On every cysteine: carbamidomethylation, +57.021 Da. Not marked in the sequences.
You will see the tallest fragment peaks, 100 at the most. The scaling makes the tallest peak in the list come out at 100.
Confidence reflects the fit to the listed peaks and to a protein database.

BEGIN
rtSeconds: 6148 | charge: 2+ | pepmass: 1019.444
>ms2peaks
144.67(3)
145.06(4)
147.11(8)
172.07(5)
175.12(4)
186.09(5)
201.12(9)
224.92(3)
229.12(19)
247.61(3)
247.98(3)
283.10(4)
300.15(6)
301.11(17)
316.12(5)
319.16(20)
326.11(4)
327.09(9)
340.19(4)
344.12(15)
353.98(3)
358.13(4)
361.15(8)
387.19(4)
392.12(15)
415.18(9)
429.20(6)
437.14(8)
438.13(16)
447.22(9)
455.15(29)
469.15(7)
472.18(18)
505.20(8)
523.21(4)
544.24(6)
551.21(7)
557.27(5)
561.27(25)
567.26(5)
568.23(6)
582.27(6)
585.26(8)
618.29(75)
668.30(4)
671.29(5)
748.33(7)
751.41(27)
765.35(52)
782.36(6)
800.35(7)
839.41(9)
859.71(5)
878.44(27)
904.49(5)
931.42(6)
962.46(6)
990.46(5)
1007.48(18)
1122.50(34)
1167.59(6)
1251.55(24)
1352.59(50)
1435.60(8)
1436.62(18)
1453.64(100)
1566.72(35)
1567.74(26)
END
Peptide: NGDGQITTEDELFGNQGDK
Confidence: fairly confident, 90%
Lower-ranked matches: none close
Modifications: none
Share of listed intensity explained: 69%
Backbone bonds with an ion: 15 of 18
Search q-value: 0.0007
Species: Bdellovibrio bacteriovorus
Observed mass: 2036.873 Da
Order not fixed by the main ion series: N1-G2, D3-G4, G17-D18
Peaks accounted for:
y13 1453.64
y6 618.29
y7 765.35
y12 1352.59
y14 1566.72
y10 1122.50
b5-NH3 455.15
y8 878.44
y5 561.27
y11 1251.55
y3 319.16
y9 1007.48
y13-NH3 1436.62
b5 472.18
int. DGQ 301.11
b4 344.12
b4-NH3 327.09
y4 447.22
b6 585.26
y1 147.11
y7-NH3 748.33
y5-NH3 544.24
b6-NH3 568.23
b2 172.07
int. GQ 186.09
y9-NH3 990.46
b6-H2O 567.26
int. GDGQ 358.13
b7-H2O 668.30
b4-H2O 326.11

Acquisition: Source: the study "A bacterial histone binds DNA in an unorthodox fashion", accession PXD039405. Recorded for this sample: organism: Bdellovibrio bacteriovorus; material: cells; extract: whole cell extract; method: Q Exactive, HCD, 120 min gradient. Proteins were proteolysed with trypsin. Peptides were fragmented with HCD.